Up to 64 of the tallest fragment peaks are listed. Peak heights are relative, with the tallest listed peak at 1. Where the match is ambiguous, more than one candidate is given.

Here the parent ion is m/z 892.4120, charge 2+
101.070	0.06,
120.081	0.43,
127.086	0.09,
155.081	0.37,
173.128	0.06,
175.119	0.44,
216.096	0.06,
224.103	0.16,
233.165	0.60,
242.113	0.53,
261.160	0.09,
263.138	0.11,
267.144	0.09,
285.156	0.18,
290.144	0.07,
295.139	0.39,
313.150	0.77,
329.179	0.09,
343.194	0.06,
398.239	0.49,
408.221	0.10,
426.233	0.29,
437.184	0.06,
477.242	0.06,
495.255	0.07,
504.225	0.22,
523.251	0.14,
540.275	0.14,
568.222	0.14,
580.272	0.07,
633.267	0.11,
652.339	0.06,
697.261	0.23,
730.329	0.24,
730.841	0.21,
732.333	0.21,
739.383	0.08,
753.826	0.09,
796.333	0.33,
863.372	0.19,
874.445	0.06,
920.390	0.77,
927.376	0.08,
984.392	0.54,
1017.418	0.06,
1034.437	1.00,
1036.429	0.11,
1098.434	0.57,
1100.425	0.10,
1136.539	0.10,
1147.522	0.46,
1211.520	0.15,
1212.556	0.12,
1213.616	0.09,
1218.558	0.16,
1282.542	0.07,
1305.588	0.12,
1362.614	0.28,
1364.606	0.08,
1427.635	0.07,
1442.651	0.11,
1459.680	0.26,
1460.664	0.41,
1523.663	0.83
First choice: FIPGSALNGMVEMM[Oxidation]DR 0.65; or FIPGSALNGMVEM[Oxidation]MDR 0.30
Same sequence; the site is what is uncertain.
Fragment ions (best match): immonium F at 120.081, y1 at 175.119, int GSA at 216.096, int PGS-18 at 224.103, a2 at 233.165, int PGS at 242.113, b2 at 261.160, int LNG at 285.156, y2 at 290.144, int PGSA at 313.150, int GSAL at 329.179, int PGSAL at 426.233, y3 at 437.184, y4-64 at 504.225, int PGSALN at 540.275, y4 at 568.222, y11-17^2 at 633.267, y5 at 697.261, y6-64 at 732.333, y14-17^2 at 753.826, y6 at 796.333, y7-64 at 863.372, y8-64 at 920.390, y7 at 927.376, y8 at 984.392, y9-64 at 1034.437, y9 at 1098.434, y10-64 at 1147.522, y10 at 1211.520, y11-64 at 1218.558, y11 at 1282.542, y12-64 at 1305.588, y13-64 at 1362.614, y14 at 1523.663

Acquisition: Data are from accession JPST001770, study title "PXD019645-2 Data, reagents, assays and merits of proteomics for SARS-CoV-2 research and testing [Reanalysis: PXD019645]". The digesting enzyme was trypsin. Measured on Orbitrap Fusion Lumos.